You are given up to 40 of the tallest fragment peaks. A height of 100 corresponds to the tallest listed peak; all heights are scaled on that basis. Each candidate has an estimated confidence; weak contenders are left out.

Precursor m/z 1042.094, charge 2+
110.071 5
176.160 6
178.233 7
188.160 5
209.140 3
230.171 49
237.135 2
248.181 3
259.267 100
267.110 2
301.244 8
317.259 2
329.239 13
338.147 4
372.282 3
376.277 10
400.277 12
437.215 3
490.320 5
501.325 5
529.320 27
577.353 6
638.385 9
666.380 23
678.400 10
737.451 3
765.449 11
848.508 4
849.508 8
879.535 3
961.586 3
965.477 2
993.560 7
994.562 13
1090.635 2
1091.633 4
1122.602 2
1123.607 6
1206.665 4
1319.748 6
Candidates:
1. [TMT6plex]-VAEHVLDEIGITSNK[TMT6plex]: 0.99
Chemical formula: C86[13C]8H157N21[15N]2O29; Theoretical neutral mass: 2082.1727 Da; Share of listed intensity explained: 56%; Backbone bonds with an ion: 12 of 14; Protein: Serine hydroxymethyltransferase (glyA, P39148); Position in protein: 326-340; Taxon: Bacillus subtilis; Precursor neutral mass: 2082.173 Da; Residues whose order the peaks leave open: L6-D7, G10-I11
Ion assignments:
mz,ion
110.071,Imm-H
230.171,intact tag
301.244,a1
329.239,b1
338.147,internal-AEH
372.282,a2
376.277,y1
400.277,b2
437.215,internal-AEHV
490.320,y2
501.325,a3
529.320,b3
577.353,y3
638.385,a4
666.380,b4
678.400,y4
737.451,a5
765.449,b5
848.508,y6
961.586,y7
993.560,b7
1090.635,y8
1122.602,b8

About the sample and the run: Sample species: Bacillus subtilis PY79. Recorded for this sample: strain: PY79; material: mature spores; extract: high pH reversed-phase peptide fraction; fraction: 4. Protease used: trypsin. The mass spectrometer was Orbitrap Fusion.